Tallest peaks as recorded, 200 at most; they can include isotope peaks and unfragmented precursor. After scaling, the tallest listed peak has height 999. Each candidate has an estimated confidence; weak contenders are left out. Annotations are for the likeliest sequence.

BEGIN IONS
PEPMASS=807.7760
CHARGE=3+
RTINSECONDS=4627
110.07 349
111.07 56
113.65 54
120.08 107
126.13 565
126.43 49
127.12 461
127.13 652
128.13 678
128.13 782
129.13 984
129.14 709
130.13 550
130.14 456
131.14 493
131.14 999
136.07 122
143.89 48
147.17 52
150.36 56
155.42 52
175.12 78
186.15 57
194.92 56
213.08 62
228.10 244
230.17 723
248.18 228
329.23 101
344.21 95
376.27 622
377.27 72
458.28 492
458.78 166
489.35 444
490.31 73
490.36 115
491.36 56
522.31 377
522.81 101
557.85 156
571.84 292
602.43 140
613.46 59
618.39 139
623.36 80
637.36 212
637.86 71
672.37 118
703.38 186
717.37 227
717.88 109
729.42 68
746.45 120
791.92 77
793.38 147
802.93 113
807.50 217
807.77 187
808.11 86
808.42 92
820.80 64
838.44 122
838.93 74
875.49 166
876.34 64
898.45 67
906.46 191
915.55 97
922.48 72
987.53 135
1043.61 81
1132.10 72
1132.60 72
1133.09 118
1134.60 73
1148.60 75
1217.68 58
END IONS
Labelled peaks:
reporter ion: 126.13
reporter ion: 127.12
reporter ion: 127.13
reporter ion: 128.13
reporter ion: 128.13
reporter ion: 129.13
reporter ion: 129.14
reporter ion: 130.13
reporter ion: 130.14
reporter ion: 131.14
reporter ion: 131.14
cleaved tag: 230.17
b1: 344.21
y1: 376.27
y1+i: 377.27
b4^2: 458.28
b4^2+i: 458.78
y2: 489.35
y2+i: 490.36
y2+2i: 491.36
b5^2: 522.31
b5^2+i: 522.81
b6^2: 571.84
y3: 618.39
b7^2: 637.36
b7^2+i: 637.86
b8^2: 717.37
b8^2+i: 717.88
y4-17: 729.42
y4: 746.45
prec^3: 807.77
prec^3+i: 808.11
b10^2: 838.44
b10^2+i: 838.93
y5: 875.49
b4: 915.55
b5: 1043.61
y7: 1148.60
Candidates:
1. (+229.16)-NVK(+229.16)DQVMC(+57.02)IEQEIK(+229.16): 99%
PTMs: a TMT 6/10/11-plex tag on the N-terminus, a TMT 6/10/11-plex tag on K3, carbamidomethylation on C8 and a TMT 6/10/11-plex tag on K14 | Elemental formula: C96[13C]12H184N23[15N]3O31S2 | Monoisotopic mass: 2420.3376 Da | Source protein: Signal transducer and activator of transcription 1 (Stat1, P42225) | Protein's organism: Mus musculus | Precursor neutral mass: 2420.306 Da | Residues the ladder does not order: V2-D4

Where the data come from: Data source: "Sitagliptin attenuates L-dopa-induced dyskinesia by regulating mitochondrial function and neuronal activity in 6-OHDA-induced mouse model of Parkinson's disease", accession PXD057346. Organism: Mus musculus. Proteins were cut into peptides with trypsin. The instrument in this experiment was Orbitrap Exploris 240; ions were fragmented by HCD.